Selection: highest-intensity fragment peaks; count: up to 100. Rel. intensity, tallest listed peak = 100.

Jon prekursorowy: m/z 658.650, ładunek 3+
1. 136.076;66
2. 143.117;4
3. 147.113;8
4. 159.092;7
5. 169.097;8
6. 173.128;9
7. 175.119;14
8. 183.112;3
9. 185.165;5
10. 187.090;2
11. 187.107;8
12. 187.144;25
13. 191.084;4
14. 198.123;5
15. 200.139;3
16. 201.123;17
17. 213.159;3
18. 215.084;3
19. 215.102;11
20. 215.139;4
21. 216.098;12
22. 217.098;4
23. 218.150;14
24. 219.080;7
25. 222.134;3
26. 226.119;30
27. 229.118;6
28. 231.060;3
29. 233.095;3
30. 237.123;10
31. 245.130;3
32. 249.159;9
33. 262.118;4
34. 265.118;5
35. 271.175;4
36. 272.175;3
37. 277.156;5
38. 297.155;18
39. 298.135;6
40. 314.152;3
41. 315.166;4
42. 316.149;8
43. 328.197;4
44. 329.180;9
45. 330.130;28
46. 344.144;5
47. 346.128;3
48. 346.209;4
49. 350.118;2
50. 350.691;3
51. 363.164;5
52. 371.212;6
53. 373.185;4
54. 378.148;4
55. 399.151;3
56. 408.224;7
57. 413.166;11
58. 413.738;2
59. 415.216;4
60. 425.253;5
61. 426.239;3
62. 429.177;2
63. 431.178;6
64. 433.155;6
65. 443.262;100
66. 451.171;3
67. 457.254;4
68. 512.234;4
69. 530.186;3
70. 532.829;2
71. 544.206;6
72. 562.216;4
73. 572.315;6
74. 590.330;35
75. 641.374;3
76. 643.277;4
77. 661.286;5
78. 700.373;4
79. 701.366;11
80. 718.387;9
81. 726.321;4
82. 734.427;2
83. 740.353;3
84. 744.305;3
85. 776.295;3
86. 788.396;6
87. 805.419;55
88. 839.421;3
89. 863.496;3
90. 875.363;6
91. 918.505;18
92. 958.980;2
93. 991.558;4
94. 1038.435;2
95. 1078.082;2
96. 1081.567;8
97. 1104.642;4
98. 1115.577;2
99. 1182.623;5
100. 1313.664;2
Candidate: VDDLSMMTYLSQFPQAK, almost certain
Monoisotopic mass: 1972.9274 Da
Explained intensity: 73%
Bonds covered: 13 of 16
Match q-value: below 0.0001
Protein match: Uncharacterized protein (DPMN_118122, A0A9D4JN80)
Residues: 25-41
Protein's organism: Dreissena polymorpha
Stretches of unproven order: V1-D2, L4-M6
Peak annotations: y4 at 443.262 | immonium Y at 136.076 | y7 at 805.419 | y5 at 590.330 | int. PQ at 226.119 | b3 at 330.130 | int. PQA at 297.155 | y8 at 918.505 | y2-NH3 at 201.123 | y2 at 218.150 | int. SQ at 216.098 | y6-NH3 at 701.366 | b2 at 215.102 | int. TY-CO at 237.123 | int. YL-CO at 249.159 | y6 at 718.387 | y3-NH3 at 329.180 | a2 at 187.107 | y9 at 1081.567 | int. DLS at 316.149 | y1 at 147.113 | int. SM at 219.080 | int. DDLS at 431.178 | int. DL at 229.118 | b8-H2O at 875.363 | y7-NH3 at 788.396 | int. TY at 265.118 | y10 at 1182.623 | b6 at 661.286 | int. DDL at 344.144 | y4-H2O at 425.253 | int. YL at 277.156 | int. PQ-CO at 198.123 | int. SQF at 363.164 | y3 at 346.209 | int. SM-CO at 191.084 | y3-H2O at 328.197 | int. QFP at 373.185 | b6-H2O at 643.277 | b5-H2O at 512.234 | int. MT at 233.095 | y4++ at 222.134 | int. DD at 231.060 | int. SMMT at 451.171 | y4-NH3 at 426.239 | y2-H2O at 200.139 | int. MT-H2O at 215.084 | int. FP at 245.130 | int. SMM at 350.118 | b9-H2O at 1038.435 | y11 at 1313.664

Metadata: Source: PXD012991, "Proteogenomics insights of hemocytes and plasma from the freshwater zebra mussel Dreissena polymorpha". The sample derives from Dreissena polymorpha. The enzyme used for digestion was trypsin. Mass spectrometer used: Q Exactive.